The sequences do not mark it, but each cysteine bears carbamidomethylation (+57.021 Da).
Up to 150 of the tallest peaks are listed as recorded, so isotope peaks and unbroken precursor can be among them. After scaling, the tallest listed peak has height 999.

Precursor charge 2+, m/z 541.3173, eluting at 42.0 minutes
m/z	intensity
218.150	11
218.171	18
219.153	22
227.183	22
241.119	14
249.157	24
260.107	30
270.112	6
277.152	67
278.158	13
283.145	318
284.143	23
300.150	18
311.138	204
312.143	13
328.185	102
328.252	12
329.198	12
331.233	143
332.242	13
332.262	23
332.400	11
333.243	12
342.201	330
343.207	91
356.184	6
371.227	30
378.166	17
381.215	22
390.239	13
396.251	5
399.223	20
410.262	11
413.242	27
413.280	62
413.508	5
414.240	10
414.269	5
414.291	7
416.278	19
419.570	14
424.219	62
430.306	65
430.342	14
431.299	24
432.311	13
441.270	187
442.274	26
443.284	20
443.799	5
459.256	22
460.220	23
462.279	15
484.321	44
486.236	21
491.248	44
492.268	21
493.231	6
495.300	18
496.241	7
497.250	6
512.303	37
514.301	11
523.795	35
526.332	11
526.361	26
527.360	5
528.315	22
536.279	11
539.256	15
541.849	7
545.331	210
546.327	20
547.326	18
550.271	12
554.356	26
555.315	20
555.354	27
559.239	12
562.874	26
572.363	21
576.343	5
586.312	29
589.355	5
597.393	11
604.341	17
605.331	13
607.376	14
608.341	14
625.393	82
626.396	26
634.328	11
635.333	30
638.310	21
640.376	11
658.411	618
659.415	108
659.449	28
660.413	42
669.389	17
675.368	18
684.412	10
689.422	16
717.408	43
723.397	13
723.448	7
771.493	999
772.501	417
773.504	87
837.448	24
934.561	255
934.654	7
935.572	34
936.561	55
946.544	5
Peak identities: 218.150 = y(2) +AK | 331.233 = y(3) +I | 430.306 = y(4) +V | 545.331 = y(5) +D | 658.411 = y(6) +I | 771.493 = y(7) +L | 934.561 = y(8) +Y | 311.138 = b(2) +FY | 424.219 = b(3) +L | 413.280 = y(4)-NH3 | 634.328 = b(5)-H2O | 283.145 = a(2) | 249.157 = int YL-CO | 277.152 = int YL | 328.185 = int IDV | 342.201 = int LID | 390.239 = int YLI | 399.223 = int DVIA | 441.270 = int LIDV | 278.158 = int YL 13C | 312.143 = b(2) 13C | 343.207 = int LID 13C | 442.274 = int LIDV 13C | 659.415 = y(6) 13C | 660.413 = y(6) 13C2 | 772.501 = y(7) 13C | 773.504 = y(7) 13C2 | 935.572 = y(8) 13C
Likeliest peptide: FYLIDVIAK [firm, 99%]
Theoretical neutral mass: 1080.6219 Da
Precursor error: -1.7 ppm
Share of listed intensity explained: 74%
Bonds covered: 7 of 8
Measured neutral mass: 1080.620 Da
Stretches of unproven order: A8-K9

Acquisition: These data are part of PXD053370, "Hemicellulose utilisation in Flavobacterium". The sample comes from Flavobacterium sp. F52. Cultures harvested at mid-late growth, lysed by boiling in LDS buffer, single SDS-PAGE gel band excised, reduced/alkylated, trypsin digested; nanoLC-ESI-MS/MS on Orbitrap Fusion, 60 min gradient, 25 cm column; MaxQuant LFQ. Recorded for this sample: strain: DSM2064 (UW101); material: whole cells; medium: minimal A medium with xyloglucan. Proteins were cut into peptides with trypsin. MS used: Orbitrap Fusion.